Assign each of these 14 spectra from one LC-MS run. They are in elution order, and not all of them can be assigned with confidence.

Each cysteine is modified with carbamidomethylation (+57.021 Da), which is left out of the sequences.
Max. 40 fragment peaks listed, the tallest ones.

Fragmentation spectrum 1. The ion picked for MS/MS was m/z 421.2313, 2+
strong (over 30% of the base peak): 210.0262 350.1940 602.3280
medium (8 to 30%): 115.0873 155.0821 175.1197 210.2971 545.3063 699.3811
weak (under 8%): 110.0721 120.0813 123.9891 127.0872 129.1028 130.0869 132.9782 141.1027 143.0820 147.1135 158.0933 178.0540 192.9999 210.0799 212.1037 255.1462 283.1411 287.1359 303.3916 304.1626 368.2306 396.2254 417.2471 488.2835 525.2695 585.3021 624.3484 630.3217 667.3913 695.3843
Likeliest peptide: AAPGGAIER
ID confidence: firm
Other candidates: -
Bond coverage: 7 of 8
Labelled peaks: y6 (602.3280); y7²⁺ (350.1940); y5 (545.3063); y7 (699.3811); int. PG (155.0821); a2 (115.0873); y1 (175.1197); b2 (143.0820); int. PG-CO (127.0872); y3 (417.2471); int. APGG (283.1411); int. PGG (212.1037); y4 (488.2835); y2 (304.1626); y1-NH3 (158.0933); int. PGGAI (396.2254); y2-NH3 (287.1359); int. PGGAIE (525.2695); y6-NH3 (585.3021)

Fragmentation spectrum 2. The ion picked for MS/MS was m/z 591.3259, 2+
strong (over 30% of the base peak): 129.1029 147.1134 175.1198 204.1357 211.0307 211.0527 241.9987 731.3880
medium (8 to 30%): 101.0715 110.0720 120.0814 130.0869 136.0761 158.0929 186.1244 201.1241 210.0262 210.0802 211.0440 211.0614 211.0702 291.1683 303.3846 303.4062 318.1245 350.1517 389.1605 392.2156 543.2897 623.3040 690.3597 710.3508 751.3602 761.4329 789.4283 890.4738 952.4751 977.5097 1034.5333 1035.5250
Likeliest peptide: RVSEAFVTSGK with an M+1 precursor
ID confidence: firm
Other candidates: -
Bond coverage: 6 of 10
Labelled peaks: y1-H2O (129.1029); y1 (147.1134); y2 (204.1357); y3 (291.1683); b6 (690.3597); y4 (392.2156); y1-NH3 (130.0869); a7 (761.4329); b5 (543.2897); b7 (789.4283); y2-H2O (186.1244); b9 (977.5097); imm(F) (120.0814); b8 (890.4738); b10 (1034.5333)

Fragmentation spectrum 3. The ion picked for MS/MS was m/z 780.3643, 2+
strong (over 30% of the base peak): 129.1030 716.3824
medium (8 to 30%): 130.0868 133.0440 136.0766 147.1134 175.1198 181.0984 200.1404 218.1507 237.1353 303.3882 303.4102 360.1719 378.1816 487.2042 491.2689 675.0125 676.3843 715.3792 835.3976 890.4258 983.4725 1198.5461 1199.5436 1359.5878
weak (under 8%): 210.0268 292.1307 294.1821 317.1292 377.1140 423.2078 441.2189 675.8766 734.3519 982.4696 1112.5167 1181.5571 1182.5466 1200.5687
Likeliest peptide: AKCSEFTNEICAK with an M+2 precursor
ID confidence: firm
Other candidates: -
Bond coverage: 9 of 12
Labelled peaks: y1-H2O (129.1030); b2 (200.1404); y3 (378.1816); y10 isotope (1199.5436); y1 (147.1134); y8 isotope (983.4725); y2 (218.1507); y4 (491.2689); b3 (360.1719); imm(C(cam)) (133.0440); y7 (835.3976); y10 (1198.5461); y1-NH3 (130.0868); y8 (982.4696); int. CSE (377.1140); y6 (734.3519)

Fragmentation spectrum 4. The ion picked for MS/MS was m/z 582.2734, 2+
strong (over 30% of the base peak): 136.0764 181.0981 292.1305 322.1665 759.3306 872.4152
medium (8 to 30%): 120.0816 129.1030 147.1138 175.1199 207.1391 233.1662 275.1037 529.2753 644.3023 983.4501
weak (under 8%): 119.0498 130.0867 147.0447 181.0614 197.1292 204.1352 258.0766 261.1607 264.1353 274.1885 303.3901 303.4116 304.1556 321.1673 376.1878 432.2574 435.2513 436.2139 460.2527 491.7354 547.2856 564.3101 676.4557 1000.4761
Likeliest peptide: YQLDD(-18.01)DASVR
ID confidence: tentative
Other candidates: YQLDDD(-18.01)ASVR, tentative
Too few site-determining ions to place the modification firmly.
Labelled peaks under the best match: imm(Y) (136.0764); y8 (872.4152); b2 (292.1305); y7 (759.3306); y9-NH3 (983.4501); y6 (644.3023); b2-NH3 (275.1037); y1 (175.1199); y5-H2O (529.2753); y9 (1000.4761); y5 (547.2856); y4 (432.2574); a2 (264.1353); y2 (274.1885); y9-H2O²⁺ (491.7354)

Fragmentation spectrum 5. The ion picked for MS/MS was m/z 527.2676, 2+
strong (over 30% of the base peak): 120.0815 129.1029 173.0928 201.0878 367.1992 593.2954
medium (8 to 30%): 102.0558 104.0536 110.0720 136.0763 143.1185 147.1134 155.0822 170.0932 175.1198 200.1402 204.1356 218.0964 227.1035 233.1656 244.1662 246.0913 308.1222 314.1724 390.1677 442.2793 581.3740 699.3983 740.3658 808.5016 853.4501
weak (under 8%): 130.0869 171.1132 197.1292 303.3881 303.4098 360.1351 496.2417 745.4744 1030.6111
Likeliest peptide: AELFPEYGK
ID confidence: firm
Other candidates: -
Bond coverage: 7 of 8
Labelled peaks: y5 (593.2954); b2 (201.0878); a2 (173.0928); y3 (367.1992); y1-H2O (129.1029); imm(F) (120.0815); y6 (740.3658); imm(Y) (136.0763); y7 (853.4501); b3 (314.1724); imm(E) (102.0558); int. PE (227.1035); y1 (147.1134); int. PEY (390.1677); y2 (204.1356); y1-NH3 (130.0869); y4 (496.2417)

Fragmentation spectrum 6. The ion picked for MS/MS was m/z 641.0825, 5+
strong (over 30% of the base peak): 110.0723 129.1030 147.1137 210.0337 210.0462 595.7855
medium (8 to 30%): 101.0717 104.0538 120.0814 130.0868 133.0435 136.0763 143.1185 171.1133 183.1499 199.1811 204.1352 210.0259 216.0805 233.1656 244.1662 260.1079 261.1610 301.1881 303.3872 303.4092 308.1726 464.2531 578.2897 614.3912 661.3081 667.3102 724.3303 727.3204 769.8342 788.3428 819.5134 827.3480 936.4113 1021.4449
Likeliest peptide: GLHGFHVHEFGDNTN(+0.98)GCMSSGPHFNPYGK
ID confidence: good
Other candidates: -
Bond coverage: 12 of 28
Labelled peaks: y1-H2O (129.1030); imm(H) (110.0723); y11²⁺ (595.7855); y1 (147.1137); imm(F) (120.0814); imm(M) (104.0538); y12²⁺ (661.3081); y2 (204.1352); b12²⁺ (667.3102); imm(Y) (136.0763); b13²⁺ (724.3303); y4 (464.2531); y1-NH3 (130.0868); imm(C(cam)) (133.0435); b3 (308.1726); y5 (578.2897); y15²⁺ (827.3480); a2 (143.1185); y14²⁺ (769.8342); b2 (171.1133)

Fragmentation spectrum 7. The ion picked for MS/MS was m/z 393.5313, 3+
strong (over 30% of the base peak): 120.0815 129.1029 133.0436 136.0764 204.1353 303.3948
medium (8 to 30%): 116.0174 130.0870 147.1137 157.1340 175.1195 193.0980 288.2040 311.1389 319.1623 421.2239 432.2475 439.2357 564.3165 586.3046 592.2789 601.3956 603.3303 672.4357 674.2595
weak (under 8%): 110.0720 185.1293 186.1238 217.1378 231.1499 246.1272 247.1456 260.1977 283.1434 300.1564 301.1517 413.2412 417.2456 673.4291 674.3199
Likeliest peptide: KFYFCLDGK with an M+1 precursor
ID confidence: firm
Other candidates: -
Bond coverage: 6 of 8
Labelled peaks: imm(F) (120.0815); y2 (204.1353); y1-H2O (129.1029); imm(Y) (136.0764); imm(C(cam)) (133.0436); y3 (319.1623); y1 (147.1137); y4 (432.2475); b3 (439.2357); y1-NH3 (130.0870); b4 (586.3046); b3-H2O (421.2239); y5 (592.2789); int. FY (311.1389); y2-H2O (186.1238); y3-H2O (301.1517); int. FY-CO (283.1434)

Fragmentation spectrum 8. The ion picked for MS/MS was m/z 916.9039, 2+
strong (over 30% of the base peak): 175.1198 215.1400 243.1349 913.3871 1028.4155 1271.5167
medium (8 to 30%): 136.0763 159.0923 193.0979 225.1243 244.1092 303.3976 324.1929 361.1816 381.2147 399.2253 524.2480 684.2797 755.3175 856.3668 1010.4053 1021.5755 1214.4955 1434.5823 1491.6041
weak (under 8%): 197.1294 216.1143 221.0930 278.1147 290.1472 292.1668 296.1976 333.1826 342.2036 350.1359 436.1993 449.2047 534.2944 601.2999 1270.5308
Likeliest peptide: EIVGYGWN(+0.98)GTACYADR
ID confidence: firm
Other candidates: -
Bond coverage: 14 of 15
Labelled peaks: y9 (1028.4155); y11 (1271.5167); a2 (215.1400); y8 (913.3871); b2 (243.1349); y1 (175.1198); y10 (1214.4955); imm(Y) (136.0763); y13 (1491.6041); b3-H2O (324.1929); b4-H2O (381.2147); imm(W) (159.0923); y3 (361.1816); y5 (684.2797); y6 (755.3175); y7 (856.3668); b4 (399.2253); y4 (524.2480); y12 (1434.5823); int. GY-CO (193.0979); y9-H2O (1010.4053); b2-H2O (225.1243); int. GW (244.1092); int. GY (221.0930); y2 (290.1472); b6-H2O (601.2999); int. GW-CO (216.1143); int. YAD (350.1359); int. GYG (278.1147); b3 (342.2036)

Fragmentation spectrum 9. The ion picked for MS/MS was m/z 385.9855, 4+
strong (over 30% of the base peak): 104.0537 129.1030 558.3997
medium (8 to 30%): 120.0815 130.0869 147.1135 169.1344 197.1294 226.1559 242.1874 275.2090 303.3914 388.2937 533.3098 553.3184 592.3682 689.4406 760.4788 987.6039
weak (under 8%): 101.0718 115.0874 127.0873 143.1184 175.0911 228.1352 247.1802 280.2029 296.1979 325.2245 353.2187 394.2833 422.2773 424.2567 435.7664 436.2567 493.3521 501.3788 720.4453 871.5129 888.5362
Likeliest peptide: MPKPVVQAMGILKK with an M+1 precursor
ID confidence: firm
Other candidates: -
Bond coverage: 10 of 13
Labelled peaks: y1-H2O (129.1030); imm(M) (104.0537); y5 (558.3997); y7 (760.4788); int. PV-CO (169.1344); int. PV (197.1294); int. LK (242.1874); y6 (689.4406); y3 (388.2937); int. PK (226.1559); y2 (275.2090); y1 (147.1135); b5 (553.3184); y9 (987.6039); y11²⁺ (592.3682); y1-NH3 (130.0869); imm(Q) (101.0718); int. PVV (296.1979); y8-NH3²⁺ (436.2567); y8-NH3 (871.5129); y8 (888.5362); y4 (501.3788); int. PKPV (422.2773); int. KPV (325.2245); int. PVVQ (424.2567); int. VQ (228.1352)

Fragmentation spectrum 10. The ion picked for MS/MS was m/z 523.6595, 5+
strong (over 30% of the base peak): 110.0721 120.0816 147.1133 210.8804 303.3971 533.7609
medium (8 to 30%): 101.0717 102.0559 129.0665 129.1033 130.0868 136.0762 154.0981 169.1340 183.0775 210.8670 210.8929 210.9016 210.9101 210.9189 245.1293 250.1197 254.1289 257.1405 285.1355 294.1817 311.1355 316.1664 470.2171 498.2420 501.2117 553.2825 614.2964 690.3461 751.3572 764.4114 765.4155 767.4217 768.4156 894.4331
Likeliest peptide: HFTDIHPFAPVEQAQGFHQMFK with an M+2 precursor
ID confidence: firm
Other candidates: -
Bond coverage: 11 of 21
Labelled peaks: b9²⁺ (533.7609); imm(H) (110.0721); imm(F) (120.0816); y1 (147.1133); y1-H2O (129.1033); imm(E) (102.0559); y1-NH3 (130.0868); y7 (894.4331); b6 (751.3572); imm(Q) (101.0717); int. PFA (316.1664); y5 (690.3461); y2 (294.1817); b2 (285.1355); b8²⁺ (498.2420); a2 (257.1405); y4 (553.2825); b4 (501.2117); b5 (614.2964); int. PF (245.1293); int. QGFH (470.2171)

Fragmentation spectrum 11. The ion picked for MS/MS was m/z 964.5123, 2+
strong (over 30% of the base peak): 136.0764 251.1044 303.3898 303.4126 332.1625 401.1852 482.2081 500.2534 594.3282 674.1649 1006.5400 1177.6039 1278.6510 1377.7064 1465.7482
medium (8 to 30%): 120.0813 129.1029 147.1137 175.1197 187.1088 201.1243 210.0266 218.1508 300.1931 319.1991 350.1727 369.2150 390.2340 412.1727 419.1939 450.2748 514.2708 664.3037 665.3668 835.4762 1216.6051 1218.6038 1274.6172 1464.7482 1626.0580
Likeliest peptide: YSVLSVTGNGNGLAGFATAK with an M+1 precursor
ID confidence: firm
Other candidates: -
Bond coverage: 13 of 19
Labelled peaks: y14 (1278.6510); b3-H2O (332.1625); y13 (1177.6039); imm(Y) (136.0764); y6 (594.3282); y11 (1006.5400); b2 (251.1044); y16 isotope (1465.7482); y3 (319.1991); imm(F) (120.0813); y1-H2O (129.1029); y7 (665.3668); b3 (350.1727); int. SV (187.1088); y4 (390.2340); y9 (835.4762); y2-NH3 (201.1243); y16 (1464.7482); int. SVL (300.1931); y2 (218.1508); y1 (147.1137)

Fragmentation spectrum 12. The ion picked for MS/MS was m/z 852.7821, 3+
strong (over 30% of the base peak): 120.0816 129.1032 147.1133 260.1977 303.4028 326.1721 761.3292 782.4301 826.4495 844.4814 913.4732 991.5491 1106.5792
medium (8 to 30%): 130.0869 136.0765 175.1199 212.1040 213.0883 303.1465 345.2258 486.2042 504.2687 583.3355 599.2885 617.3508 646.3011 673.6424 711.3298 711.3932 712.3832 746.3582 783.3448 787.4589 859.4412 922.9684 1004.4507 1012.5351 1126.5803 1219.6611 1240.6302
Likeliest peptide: LPDLCIFLNTQNNVMAQHTAVR with an M+1 precursor
ID confidence: tentative
Other candidates: LPDLCIFLN(+0.98)TQNNVMAQHTAVR, speculative; LPDLCIFLNTQ(+0.98)NNVMAQHTAVR, speculative
Deamidation and a 13C precursor both add about 1 Da.
Labelled peaks under the best match: y8 (913.4732); b3 (326.1721); y7 (782.4301); imm(F) (120.0816); int. PD (213.0883); y5 (583.3355); b5 (599.2885); y1 (175.1199); y11 (1240.6302); b7 (859.4412); y10 (1126.5803); y9 (1012.5351); int. PDLCIF (746.3582); y6 (711.3932); y3 (345.2258); int. PDLC (486.2042)

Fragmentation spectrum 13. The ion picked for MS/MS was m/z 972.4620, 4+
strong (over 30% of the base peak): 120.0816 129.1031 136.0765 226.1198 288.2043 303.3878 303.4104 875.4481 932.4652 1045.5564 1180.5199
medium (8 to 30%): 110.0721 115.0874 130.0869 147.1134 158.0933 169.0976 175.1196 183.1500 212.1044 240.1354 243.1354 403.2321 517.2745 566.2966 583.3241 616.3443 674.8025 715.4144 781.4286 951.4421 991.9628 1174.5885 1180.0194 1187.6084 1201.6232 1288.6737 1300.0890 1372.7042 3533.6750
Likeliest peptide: NAGNLIPHAQHFQDEYFSCEPAALELGCVVNDIR with an M+2 precursor
ID confidence: fair
Other candidates: -
Labelled peaks: y8 (932.4652); y2 (288.2043); imm(F) (120.0816); imm(Y) (136.0765); b20²⁺ isotope (1180.5199); y7 (875.4481); y9 (1045.5564); y5 (616.3443); int. PA (169.0976); y10 (1174.5885); y4 (517.2745); int. PAA (240.1354); y1 (175.1196); b20²⁺ (1180.0194); imm(H) (110.0721); y6 (715.4144); int. LE (243.1354); b6-NH3 (566.2966); b17²⁺ (991.9628); y3 (403.2321); a2 (158.0933); b6 (583.3241)

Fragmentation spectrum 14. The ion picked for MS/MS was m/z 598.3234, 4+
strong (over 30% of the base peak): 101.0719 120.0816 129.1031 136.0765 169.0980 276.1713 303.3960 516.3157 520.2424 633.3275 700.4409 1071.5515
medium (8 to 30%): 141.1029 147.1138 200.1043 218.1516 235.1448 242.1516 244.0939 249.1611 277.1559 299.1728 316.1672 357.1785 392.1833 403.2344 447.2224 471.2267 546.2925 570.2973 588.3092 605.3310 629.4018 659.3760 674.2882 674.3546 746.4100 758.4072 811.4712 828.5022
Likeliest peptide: YLQDLLQPAFKPWELVDNAK with an M+2 precursor
ID confidence: good
Other candidates: -
Bond coverage: 10 of 19
Labelled peaks: y9 (1071.5515); y1-H2O (129.1031); imm(Q) (101.0719); b4 (520.2424); imm(Y) (136.0765); imm(F) (120.0816); b5 (633.3275); int. PAF (316.1672); a2 (249.1611); y1 (147.1138); int. LQD (357.1785); a5 (605.3310); y6 (659.3760); y5 (546.2925); y4 (447.2224); b2 (277.1559); y2 (218.1516); b6 (746.4100)

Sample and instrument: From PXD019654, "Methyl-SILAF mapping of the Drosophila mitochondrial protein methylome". Sample origin: Drosophila melanogaster. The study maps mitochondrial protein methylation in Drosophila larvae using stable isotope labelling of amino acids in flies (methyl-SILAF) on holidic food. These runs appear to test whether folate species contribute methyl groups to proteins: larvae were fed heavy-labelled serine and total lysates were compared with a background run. Larvae grown on holidic food with light or isotope-labelled serine; total larval proteins reduced, alkylated, trypsin-digested, desalted on C18; LC-MS/MS on Q Exactive HF. The sample was digested using trypsin. Fragmentation by HCD.